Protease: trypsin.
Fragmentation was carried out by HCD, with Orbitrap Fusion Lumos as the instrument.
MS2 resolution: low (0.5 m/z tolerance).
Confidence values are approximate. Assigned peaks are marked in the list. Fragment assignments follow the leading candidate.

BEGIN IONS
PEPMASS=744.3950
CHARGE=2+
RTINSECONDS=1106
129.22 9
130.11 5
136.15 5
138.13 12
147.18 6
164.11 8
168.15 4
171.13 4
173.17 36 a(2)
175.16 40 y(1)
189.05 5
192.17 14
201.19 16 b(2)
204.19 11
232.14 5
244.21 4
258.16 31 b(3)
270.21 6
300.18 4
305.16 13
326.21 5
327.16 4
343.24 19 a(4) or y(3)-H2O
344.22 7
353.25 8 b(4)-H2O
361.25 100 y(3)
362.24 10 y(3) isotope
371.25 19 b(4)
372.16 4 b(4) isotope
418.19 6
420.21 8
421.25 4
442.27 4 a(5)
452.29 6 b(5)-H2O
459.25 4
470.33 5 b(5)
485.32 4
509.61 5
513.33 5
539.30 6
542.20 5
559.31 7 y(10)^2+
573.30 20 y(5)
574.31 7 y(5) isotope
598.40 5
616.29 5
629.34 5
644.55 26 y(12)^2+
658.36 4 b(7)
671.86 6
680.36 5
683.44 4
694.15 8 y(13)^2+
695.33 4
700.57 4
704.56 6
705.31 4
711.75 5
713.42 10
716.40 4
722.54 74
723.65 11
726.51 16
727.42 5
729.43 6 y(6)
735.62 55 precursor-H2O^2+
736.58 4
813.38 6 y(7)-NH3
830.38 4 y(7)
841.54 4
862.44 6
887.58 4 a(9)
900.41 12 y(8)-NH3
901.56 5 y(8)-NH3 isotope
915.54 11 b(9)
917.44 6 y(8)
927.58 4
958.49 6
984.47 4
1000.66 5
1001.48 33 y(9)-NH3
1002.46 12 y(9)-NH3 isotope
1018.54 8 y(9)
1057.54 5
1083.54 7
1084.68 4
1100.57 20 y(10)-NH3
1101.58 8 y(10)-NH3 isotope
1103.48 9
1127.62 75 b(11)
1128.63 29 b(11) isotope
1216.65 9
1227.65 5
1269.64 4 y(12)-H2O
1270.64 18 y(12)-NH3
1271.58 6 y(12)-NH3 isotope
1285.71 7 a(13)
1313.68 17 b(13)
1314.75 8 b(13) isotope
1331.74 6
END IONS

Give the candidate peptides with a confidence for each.
TVGLVTSTRPDGER (confident)

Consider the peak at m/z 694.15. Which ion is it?
mz=694.15; ion=y(13)^2+; description=the last 13 residues (VGLVTSTRPDGER), charge 2+

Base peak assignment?
mz=361.25; ion=y(3); description=the last 3 residues (GER), charge 1+

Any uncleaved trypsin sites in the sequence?
Count: 0.